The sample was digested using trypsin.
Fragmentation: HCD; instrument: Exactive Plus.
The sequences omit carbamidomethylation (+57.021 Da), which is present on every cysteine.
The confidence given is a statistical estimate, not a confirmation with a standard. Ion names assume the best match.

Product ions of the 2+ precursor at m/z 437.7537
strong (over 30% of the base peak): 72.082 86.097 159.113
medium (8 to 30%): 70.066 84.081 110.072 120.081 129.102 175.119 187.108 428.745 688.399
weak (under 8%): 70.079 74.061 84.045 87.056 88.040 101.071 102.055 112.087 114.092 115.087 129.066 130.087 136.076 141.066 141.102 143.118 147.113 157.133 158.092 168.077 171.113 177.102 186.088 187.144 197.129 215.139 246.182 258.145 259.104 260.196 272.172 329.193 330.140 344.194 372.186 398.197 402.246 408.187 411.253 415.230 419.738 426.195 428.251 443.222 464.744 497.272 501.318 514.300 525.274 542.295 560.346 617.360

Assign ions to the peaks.
ion	m/z
y1 +K	147.11
y2 +V	246.18
y5 +SNL	560.35
y6 +G	617.36
y7 +A	688.40
b2 +SV	187.11
b3 +A	258.15
y1-H2O	129.10
y1-NH3	130.09
a2	159.11
precursor-H2O²⁺	428.75
int(AG-CO)	101.07
int(AG)	129.07
int(VA-CO)	143.12
int(VA)	171.11
int(GSN)	259.10
int(AGSN)	330.14
int(GSNL)	372.19
imm V	72.08
imm K-NH3	84.08
imm L/I	86.10
imm N	87.06

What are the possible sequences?
SVAGSNLVK
Match confidence: confident